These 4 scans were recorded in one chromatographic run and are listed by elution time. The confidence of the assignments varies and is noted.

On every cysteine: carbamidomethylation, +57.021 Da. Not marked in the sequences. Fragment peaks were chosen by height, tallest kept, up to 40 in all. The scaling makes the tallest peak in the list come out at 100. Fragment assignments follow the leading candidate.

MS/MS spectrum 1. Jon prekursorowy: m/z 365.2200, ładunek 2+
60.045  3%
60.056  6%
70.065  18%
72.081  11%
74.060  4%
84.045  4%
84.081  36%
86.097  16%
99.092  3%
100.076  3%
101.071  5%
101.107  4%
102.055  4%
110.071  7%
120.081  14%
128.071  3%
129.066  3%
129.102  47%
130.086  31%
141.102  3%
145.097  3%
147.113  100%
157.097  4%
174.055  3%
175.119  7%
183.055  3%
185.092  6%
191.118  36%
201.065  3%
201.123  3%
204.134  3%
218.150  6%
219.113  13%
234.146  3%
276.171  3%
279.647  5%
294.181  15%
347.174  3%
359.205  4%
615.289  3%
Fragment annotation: none made
Best hit: no reliable match

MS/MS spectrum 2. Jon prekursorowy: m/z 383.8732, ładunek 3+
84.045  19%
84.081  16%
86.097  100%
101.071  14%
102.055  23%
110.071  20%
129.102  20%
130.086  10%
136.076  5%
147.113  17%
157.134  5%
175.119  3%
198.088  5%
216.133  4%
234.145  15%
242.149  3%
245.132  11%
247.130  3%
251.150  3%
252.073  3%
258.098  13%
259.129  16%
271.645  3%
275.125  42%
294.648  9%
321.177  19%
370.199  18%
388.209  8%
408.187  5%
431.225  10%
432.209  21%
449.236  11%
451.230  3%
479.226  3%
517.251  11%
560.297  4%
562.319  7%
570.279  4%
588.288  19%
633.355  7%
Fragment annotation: 147.113 -> y1+, 234.145 -> y2+, 321.177 -> y3+, 449.236 -> y4+, 562.319 -> y5+, 633.355 -> y6+, 275.125 -> b2+, 388.209 -> b3+, 517.251 -> b4+, 259.129 -> b4++, 588.288 -> b5+, 294.648 -> b5++, 129.102 -> y1-H2O+, 130.086 -> y1-NH3+, 216.133 -> y2-H2O+, 431.225 -> y4-H2O+, 432.209 -> y4-NH3+, 370.199 -> b3-H2O+, 570.279 -> b5-H2O+, 247.130 -> a2+, 560.297 -> a5+, 242.149 -> LQ internal, 251.150 -> HL internal, 451.230 -> HLEA internal, 84.045 -> immonium E-H2O, 84.081 -> immonium K-NH3, 86.097 -> immonium L/I, 101.071 -> immonium Q, 102.055 -> immonium E, 110.071 -> immonium H
Best hit: HHLEALQSSK
Posterior probability: 0.99
Monoisotopic mass: 1148.5938 Da

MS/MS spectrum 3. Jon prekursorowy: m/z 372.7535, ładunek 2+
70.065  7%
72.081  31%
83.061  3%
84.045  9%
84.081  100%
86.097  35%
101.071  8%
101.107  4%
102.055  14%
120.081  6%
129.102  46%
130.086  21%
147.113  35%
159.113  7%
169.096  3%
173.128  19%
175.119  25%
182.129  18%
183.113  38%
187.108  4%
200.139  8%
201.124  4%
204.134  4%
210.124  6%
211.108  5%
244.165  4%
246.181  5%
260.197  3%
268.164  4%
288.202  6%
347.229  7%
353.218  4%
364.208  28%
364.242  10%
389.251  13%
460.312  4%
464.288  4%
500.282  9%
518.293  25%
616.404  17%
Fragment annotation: 147.113 -> y1+, 246.181 -> y2+, 347.229 -> y3+, 460.312 -> y4+, 616.404 -> y6+, 129.102 -> y1-H2O+, 130.086 -> y1-NH3+, 169.096 -> b2-NH3+, 268.164 -> b3-NH3+, 101.107 -> a1+, 364.242 -> precursor-NH3++, 72.081 -> immonium V, 84.081 -> immonium K-NH3, 86.097 -> immonium L/I
Best hit: KGVITVK
Posterior probability: 0.99
Monoisotopic mass: 743.4905 Da
Organism: Mus musculus

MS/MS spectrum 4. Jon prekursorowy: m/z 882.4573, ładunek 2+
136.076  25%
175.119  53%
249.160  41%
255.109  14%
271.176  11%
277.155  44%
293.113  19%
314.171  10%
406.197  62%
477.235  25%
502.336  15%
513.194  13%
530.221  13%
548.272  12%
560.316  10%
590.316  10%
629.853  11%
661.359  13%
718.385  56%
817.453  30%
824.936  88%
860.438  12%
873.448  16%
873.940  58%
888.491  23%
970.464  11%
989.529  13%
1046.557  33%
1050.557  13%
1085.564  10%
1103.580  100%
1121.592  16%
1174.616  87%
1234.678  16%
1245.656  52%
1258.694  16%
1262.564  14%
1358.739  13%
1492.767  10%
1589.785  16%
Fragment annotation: 175.119 -> y1+, 502.336 -> y4+, 1050.557 -> y8+, 1121.592 -> y9+, 1234.678 -> y10+, 1492.767 -> y12+, 824.936 -> y13++, 530.221 -> b4+, 970.464 -> b8+, 1262.564 -> b10+, 1589.785 -> b13+, 271.176 -> y2-NH3+, 1103.580 -> y9-H2O+, 255.109 -> b2-NH3+, 513.194 -> b4-NH3+, 873.448 -> precursor-H2O++, 873.940 -> precursor-NH3++, 293.113 -> YE internal, 314.171 -> ELA internal, 136.076 -> immonium Y
Best hit: DREELAQQYETILR
Posterior probability: 0.90
Monoisotopic mass: 1762.8850 Da
Organism: Mus musculus

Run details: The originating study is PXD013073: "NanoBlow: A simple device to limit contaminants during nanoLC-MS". Species of origin: Mus musculus. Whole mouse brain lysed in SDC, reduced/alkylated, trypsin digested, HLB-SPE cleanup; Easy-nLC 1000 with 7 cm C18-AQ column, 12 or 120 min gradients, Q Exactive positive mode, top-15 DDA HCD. Sample conditions: material: brain tryptic digest; dose: 500 ng peptide injected. Digestion protease: trypsin. The instrument was Q Exactive, and the fragmentation method was HCD.